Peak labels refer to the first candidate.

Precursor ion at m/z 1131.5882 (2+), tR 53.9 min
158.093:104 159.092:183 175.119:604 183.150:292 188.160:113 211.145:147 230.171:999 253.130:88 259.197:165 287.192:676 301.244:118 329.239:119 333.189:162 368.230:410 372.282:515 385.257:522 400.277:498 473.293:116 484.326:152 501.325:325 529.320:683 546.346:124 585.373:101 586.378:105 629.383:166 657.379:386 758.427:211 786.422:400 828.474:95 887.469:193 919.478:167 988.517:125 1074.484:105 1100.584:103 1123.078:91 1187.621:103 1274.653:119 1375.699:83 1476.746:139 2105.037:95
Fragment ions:
- 175.119: y1 +R
- 385.257: y3 +PI
- 484.326: y4 +V
- 585.373: y5 +T
- 828.474: y7 +GW
- 1100.584: y10 +GSQ
- 1187.621: y11 +S
- 1274.653: y12 +S
- 1375.699: y13 +T
- 1476.746: y14 +T
- 287.192: b1 +[TMT6plex]-G
- 400.277: b2 +L
- 529.320: b3 +E
- 657.379: b4 +Q
- 786.422: b5 +E
- 887.469: b6 +T
- 988.517: b7 +T
- 158.093: y1-NH3
- 368.230: y3-NH3
- 259.197: a1
- 372.282: a2
- 501.325: a3
- 629.383: a4
- 758.427: a5
- 1123.078: prec-NH3++
- 183.150: int PI-CO
- 211.145: int PI
- 159.092: imm W
- 230.171: whole tag
Peptide: [TMT6plex]-GLEQETTSSGSQGWTVPIR
How sure: secure
Modifications: a TMT 6/10/11-plex tag on the N-terminus | Theoretical neutral mass: 2261.1491 Da | Precursor error: +5.6 ppm | Share of listed intensity explained: 87% | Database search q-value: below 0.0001 | Source protein: Obscurin (Obscn, A2AAJ9) | Location: 7244-7262 | Taxon: Mus musculus

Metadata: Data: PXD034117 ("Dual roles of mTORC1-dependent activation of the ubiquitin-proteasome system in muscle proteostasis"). The biological material was derived from Mus musculus. Experimental condition: material: skeletal muscle. Proteins were proteolysed with trypsin. Instrument: Q Exactive HF.